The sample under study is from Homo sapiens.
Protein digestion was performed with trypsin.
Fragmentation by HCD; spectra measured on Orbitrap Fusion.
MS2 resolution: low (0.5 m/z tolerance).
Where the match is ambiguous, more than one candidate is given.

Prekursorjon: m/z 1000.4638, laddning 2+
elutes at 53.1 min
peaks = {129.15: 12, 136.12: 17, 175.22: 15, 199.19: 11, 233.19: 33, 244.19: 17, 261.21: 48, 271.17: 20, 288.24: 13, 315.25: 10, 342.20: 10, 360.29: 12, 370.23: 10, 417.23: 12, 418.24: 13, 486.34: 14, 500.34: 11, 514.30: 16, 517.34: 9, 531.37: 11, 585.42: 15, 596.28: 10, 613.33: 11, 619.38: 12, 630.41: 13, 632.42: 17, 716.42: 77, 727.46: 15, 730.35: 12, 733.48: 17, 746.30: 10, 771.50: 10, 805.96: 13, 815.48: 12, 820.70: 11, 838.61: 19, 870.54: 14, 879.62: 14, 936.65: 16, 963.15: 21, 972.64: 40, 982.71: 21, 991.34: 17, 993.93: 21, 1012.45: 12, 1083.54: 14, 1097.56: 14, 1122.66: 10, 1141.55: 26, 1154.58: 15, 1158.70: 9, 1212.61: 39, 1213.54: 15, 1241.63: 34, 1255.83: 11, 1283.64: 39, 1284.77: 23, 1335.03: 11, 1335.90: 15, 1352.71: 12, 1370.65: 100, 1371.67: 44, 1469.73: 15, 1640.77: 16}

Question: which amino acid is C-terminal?
Residue: arginine (R).

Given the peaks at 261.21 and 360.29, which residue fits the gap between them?
The spacing of 99.08 matches valine (V), whose residue mass is 99.07.

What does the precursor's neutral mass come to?
The calculation (m/z − 1.00728) × 2 returns 1998.913 Da.

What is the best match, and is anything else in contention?
IFVGNVSAAC[+305.0682]TSQELR (prob. 0.90)

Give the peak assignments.
- 175.22: y1
- 233.19: a2
- 261.21: b2
- 271.17: y2-NH3
- 288.24: y2
- 342.20: b3-H2O
- 360.29: b3
- 417.23: y3 or b4
- 514.30: b5-NH3
- 531.37: b5
- 613.33: b6-NH3
- 630.41: b6
- 632.42: y5
- 716.42: y6-NH3
- 733.48: y6
- 771.50: b8-NH3
- 870.54: y14^2
- 991.34: precursor-H2O^2
- 1141.55: y7
- 1212.61: y8
- 1213.54: y8 isotope
- 1283.64: y9
- 1284.77: y9 isotope
- 1370.65: y10
- 1371.67: y10 isotope
- 1469.73: y11
- 1640.77: y13

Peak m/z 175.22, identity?
m/z 175.22 = y1; the last residue (R), charge 1+.

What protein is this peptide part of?
RNA-binding protein 14 (RBM14, Q96PK6), residues 81 to 96.